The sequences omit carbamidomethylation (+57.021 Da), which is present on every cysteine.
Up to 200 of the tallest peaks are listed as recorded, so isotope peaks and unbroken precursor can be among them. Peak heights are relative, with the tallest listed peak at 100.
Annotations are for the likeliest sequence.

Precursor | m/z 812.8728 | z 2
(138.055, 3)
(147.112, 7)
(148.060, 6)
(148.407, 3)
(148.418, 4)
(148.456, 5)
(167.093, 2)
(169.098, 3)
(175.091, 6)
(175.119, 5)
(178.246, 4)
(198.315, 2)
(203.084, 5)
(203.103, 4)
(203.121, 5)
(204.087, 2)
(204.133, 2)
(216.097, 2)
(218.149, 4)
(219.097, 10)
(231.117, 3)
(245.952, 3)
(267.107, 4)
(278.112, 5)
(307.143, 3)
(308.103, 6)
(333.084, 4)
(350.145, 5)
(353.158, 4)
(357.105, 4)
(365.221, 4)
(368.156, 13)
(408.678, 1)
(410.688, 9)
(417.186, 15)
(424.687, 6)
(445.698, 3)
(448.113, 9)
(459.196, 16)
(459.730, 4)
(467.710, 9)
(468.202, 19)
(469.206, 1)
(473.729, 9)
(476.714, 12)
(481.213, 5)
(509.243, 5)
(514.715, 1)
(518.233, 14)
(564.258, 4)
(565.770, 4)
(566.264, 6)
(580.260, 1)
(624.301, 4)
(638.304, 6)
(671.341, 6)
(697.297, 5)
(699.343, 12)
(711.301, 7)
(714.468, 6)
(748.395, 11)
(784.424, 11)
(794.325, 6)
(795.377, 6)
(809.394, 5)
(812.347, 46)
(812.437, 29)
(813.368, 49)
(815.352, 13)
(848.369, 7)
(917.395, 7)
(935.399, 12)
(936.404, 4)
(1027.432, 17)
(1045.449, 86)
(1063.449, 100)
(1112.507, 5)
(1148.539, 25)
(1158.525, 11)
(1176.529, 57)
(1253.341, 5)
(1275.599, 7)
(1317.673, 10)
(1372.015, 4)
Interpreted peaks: 148.060 y1 +E, 219.097 y2 +A, 368.156 b3 +TEH, 711.301 b6 +TQN, 848.369 b7 +H, 424.687 b7^2+, 935.399 b8 +S, 468.202 b8^2+, 1063.449 b9 +Q, 1176.529 b10 +I, 1275.599 b11 +V, 638.304 b11^2+, 350.145 b3-H2O, 917.395 b8-H2O, 459.196 b8-H2O^2+, 1045.449 b9-H2O, 1158.525 b10-H2O, 580.260 b10-NH3^2+, 203.103 a2, 1148.539 a10, 175.091 internal MA-CO, 203.084 internal MA, 203.121 internal VM-CO, 216.097 internal SQ, 231.117 internal VM, 267.107 internal EH, 353.158 internal HSQ, 481.213 internal HTQN, 204.087 internal MA M+1, 936.404 b8 M+1
Call: TEHTQNHSQIVMAE (99%)
Molecular formula: C66H105N21O25S
Matched intensity: 51%
Backbone bonds with an ion: 9 of 13
Neutral mass: 1623.731 Da
Termini: one end was not made by the enzyme

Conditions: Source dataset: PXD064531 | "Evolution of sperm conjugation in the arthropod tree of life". Sample conditions: organism: Cuerna striata; material: spermatostyles (pooled from several males); extract: SDS-PAGE gel slice, in-gel tryptic digest; fraction: gel slice 3. The digest was prepared with trypsin. The measurements were made on Orbitrap Fusion Lumos.